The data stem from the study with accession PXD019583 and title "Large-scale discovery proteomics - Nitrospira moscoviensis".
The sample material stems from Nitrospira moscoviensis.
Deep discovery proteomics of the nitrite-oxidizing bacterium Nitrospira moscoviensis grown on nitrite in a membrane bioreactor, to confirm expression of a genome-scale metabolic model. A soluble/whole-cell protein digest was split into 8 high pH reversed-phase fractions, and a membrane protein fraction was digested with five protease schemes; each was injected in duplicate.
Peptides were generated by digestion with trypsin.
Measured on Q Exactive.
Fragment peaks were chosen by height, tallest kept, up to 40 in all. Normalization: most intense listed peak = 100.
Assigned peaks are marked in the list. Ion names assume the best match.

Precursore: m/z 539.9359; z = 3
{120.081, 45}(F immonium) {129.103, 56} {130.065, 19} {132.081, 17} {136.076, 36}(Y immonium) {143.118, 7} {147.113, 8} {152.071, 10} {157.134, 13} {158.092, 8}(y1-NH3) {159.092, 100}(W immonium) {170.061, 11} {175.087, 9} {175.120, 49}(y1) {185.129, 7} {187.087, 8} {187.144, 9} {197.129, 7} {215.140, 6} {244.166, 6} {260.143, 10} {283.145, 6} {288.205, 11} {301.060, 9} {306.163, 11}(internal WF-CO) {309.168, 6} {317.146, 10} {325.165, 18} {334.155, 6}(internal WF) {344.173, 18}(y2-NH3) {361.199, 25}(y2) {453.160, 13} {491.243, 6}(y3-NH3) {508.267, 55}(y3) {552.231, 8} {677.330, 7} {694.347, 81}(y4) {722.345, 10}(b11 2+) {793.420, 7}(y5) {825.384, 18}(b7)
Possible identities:
1. M(ox)KLYSDAVWFWR | probable, 90%
Monoisotopic mass: 1616.7810 Da
Error: +3.0 ppm
Cleavages seen: 5 of 11
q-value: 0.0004
Source protein: Putative Cytochrome c (NITMOv2_0731, A0A0K2G980)
Protein positions: 101-112
Neutral mass: 1616.786 Da
Stretches of unproven order: M1-A7